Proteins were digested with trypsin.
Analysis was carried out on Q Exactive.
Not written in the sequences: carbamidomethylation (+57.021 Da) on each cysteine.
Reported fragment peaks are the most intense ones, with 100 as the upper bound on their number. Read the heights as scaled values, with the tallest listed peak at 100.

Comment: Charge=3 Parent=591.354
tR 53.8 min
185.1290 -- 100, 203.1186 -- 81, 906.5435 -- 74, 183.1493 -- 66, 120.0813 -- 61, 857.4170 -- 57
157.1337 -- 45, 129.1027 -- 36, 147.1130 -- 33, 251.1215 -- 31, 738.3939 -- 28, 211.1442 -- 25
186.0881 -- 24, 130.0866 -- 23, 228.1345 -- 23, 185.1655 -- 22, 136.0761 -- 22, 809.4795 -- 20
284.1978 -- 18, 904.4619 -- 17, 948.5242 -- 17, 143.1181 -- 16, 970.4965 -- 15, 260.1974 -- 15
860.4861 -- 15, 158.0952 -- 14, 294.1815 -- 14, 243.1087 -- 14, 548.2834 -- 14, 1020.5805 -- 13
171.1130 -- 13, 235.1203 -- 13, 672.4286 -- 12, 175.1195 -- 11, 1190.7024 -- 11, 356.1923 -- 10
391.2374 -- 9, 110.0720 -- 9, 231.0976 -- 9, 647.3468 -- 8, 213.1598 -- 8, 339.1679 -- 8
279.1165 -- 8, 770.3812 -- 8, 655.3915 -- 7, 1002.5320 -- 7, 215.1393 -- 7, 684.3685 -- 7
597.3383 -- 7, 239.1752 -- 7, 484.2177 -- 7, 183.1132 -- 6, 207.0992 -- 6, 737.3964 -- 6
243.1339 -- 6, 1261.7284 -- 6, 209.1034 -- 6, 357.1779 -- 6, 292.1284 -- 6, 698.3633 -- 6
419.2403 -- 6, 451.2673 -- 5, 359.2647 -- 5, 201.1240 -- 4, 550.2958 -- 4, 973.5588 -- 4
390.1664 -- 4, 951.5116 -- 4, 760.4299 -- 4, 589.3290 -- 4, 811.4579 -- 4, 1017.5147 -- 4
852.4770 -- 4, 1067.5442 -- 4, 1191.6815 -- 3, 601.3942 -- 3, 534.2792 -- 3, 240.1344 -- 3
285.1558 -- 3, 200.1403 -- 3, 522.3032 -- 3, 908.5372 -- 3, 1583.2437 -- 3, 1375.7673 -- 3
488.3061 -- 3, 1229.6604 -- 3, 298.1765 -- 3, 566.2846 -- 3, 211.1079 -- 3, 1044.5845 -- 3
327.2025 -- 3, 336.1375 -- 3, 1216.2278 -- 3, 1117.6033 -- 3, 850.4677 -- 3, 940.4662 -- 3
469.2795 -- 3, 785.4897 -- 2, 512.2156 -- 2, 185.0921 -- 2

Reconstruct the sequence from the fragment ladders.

With a charge of 3+, the precursor at m/z 591.354 amounts to 1771.040 Da as a neutral molecule.

Reading the y ions from the C-terminus, with water plus a proton (19.018) as the start:
y1 147.1130: +128.0952 = K
y2 260.1974: +113.0844 = L/I
y3 359.2647: +99.0673 = V
y4 488.3061: +129.0414 = E
y5 601.3942: +113.0881 = L/I
y6 672.4286: +71.0344 = A
y7 809.4795: +137.0509 = H
y8 906.5435: +97.0640 = P
y9 1020.5805: +114.0370 = N
y11 1190.7024: +170.1219 = a gap (could be A + V, or G + L/I, in either order)
y12 1261.7284: +71.0260 = A
y13 1375.7673: +114.0389 = N
Mass difference, last y ion to MH+: 396.28 = an unassigned stretch

b ladder from the N-terminus, baseline proton = 1.007:
b2 185.1290: +184.1217 = a gap (could be A + L/I, in either order)
b3 284.1978: +99.0688 = V

Given the precursor mass, the b ion at 284.1978 and the y ion at 1375.7673 break bonds that are 113.09 apart: L/I

Sequence with mass gaps: (184.1217 Da)VLNA(170.1219 Da)NPHALEVLK. L is written for L/I.

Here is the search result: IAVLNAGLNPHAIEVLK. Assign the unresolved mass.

- IA: calculated 184.121, observed 184.1217
- GL: calculated 170.106, observed 170.1219
Total: 1771.036 Da calculated, 1771.040 Da from the precursor.

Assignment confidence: 0.99
Explained peaks: 185.1290 = b2; 906.5435 = y8; 157.1337 = a2; 129.1027 = y1-H2O; 147.1130 = y1; 130.0866 = y1-NH3; 809.4795 = y7; 284.1978 = b3; 260.1974 = y2; 243.1087 = internal NAG; 548.2834 = internal PHAIE; 1020.5805 = y9; 672.4286 = y6; 1190.7024 = y11; 356.1923 = internal LNAG; 110.0720 = imm. H; 1261.7284 = y12; 419.2403 = internal PHAI; 359.2647 = y3; 601.3942 = y5; 285.1558 = internal GLN; 1375.7673 = y13; 488.3061 = y4; 327.2025 = internal VLN
Likely co-fragmented peptide: IPISGFDLYR, 2+, precursor 590.82. Ions: 175.1195 = y1; 211.1442 = b2; 451.2673 = y3; 770.3812 = y6; 857.4170 = y7; 970.4965 = y8